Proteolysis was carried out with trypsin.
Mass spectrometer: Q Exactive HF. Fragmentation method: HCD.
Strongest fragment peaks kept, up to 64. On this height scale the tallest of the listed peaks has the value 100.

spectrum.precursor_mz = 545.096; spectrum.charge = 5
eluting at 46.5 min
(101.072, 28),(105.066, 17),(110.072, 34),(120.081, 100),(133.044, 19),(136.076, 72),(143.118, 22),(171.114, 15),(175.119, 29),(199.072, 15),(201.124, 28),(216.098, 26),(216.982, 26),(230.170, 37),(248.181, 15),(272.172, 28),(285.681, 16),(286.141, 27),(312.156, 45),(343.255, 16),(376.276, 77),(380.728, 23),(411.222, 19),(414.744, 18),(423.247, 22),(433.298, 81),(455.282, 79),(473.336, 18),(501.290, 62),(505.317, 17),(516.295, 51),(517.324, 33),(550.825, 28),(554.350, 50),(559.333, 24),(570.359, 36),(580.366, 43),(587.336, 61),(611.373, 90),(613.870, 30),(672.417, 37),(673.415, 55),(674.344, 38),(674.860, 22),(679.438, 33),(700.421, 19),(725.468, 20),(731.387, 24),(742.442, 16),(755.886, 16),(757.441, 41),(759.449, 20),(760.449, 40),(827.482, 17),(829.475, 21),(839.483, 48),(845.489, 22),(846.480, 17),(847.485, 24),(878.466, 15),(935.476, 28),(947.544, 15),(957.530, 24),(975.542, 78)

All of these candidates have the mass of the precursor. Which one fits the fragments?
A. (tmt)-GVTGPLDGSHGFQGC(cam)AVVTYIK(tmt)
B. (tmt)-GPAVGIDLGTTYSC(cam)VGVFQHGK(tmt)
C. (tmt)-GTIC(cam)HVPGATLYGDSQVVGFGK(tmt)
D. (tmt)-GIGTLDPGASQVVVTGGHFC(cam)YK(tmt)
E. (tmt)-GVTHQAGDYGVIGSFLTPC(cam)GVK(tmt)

Answer B: (tmt)-GPAVGIDLGTTYSC(cam)VGVFQHGK(tmt).

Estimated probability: 99%
Ions assigned: 120.081 [immonium F] | 611.373 [b5] | 433.298 [y2] | 455.282 [b3] | 376.276 [y1] | 136.076 [immonium Y] | 501.290 [y7++] | 554.350 [b4] | 839.483 [b7] | 230.170 [intact tag] | 570.359 [y3] | 110.072 [immonium H] | 101.072 [immonium Q] | 550.825 [y8++] | 286.141 [GID internal] | 143.118 [AV-CO internal] | 845.489 [y5] | 423.247 [y5++] | 133.044 [immonium C(cam)] | 755.886 [y11++] | 285.681 [y3++] | 171.114 [AV internal]